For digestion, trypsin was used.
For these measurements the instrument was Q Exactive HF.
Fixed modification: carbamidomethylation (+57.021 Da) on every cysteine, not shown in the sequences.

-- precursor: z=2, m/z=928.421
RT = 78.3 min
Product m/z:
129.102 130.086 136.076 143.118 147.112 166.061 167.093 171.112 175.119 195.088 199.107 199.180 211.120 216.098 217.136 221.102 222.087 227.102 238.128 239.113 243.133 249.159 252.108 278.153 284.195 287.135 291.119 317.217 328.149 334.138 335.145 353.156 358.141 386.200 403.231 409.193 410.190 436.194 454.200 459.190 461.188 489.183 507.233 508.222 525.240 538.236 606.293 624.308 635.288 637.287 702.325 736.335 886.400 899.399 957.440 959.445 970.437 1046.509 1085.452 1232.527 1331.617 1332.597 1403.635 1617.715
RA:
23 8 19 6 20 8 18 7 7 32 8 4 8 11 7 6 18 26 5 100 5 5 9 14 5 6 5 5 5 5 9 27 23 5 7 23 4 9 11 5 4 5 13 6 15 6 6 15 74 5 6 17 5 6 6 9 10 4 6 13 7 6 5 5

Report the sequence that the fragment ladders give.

In neutral form, the 2+ precursor at m/z 928.421 has a mass of 1854.827 Da.

The y ions, taken from the C-terminus, build up from water plus a proton (19.018):
y1 147.112: +128.094 = K
y2 278.153: +131.041 = M
y3 409.193: +131.040 = M
y4 538.236: +129.043 = E
y5 635.288: +97.052 = P
y6 736.335: +101.047 = T
y7 899.399: +163.064 = Y
y8 970.437: +71.038 = A
y9 1085.452: +115.015 = D
y10 1232.527: +147.075 = F
y? 1617.715: +385.188 = a gap that this step does not resolve
From the last y ion to the intact peptide (MH+): 238.12 = tentatively H + T, order unknown

Stepping through the b ions from the N-terminus, beginning from a proton (1.007):
b2 239.113: +238.106 = tentatively H + T, order unknown
b3 353.156: +114.043 = N
b4 454.200: +101.044 = T
b5 525.240: +71.040 = A
b6 624.308: +99.068 = V
b8 886.400: +262.092 = tentatively D + F, or M + M, order unknown
b9 957.440: +71.040 = A

From these steps alone: <238.106>NTAVFDAYTPEMMK.

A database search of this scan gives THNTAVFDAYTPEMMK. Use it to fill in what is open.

TH accounts for the 238.106 gap (calc. 238.107).
Peptide mass: 1854.828 Da (calculated).

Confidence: 0.99
Assigned peaks: 147.112 [y1], 278.153 [y2], 409.193 [y3], 538.236 [y4], 635.288 [y5], 736.335 [y6], 899.399 [y7], 970.437 [y8], 1085.452 [y9], 1232.527 [y10], 1617.715 [y14], 239.113 [b2], 353.156 [b3], 454.200 [b4], 525.240 [b5], 624.308 [b6], 886.400 [b8], 957.440 [b9], 129.102 [y1-H2O], 130.086 [y1-NH3], 221.102 [b2-H2O], 335.145 [b3-H2O], 436.194 [b4-H2O], 507.233 [b5-H2O], 606.293 [b6-H2O], 211.120 [a2], 143.118 [int. AV-CO], 171.112 [int. AV], 199.107 [int. TP], 216.098 [int. NT], 227.102 [int. PE], 252.108 [int. HN], 287.135 [int. NTA], 328.149 [int. TPE], 334.138 [int. FDA], 358.141 [int. PEM], 386.200 [int. NTAV], 459.190 [int. TPEM], 489.183 [int. PEMM], 136.076 [immonium Y]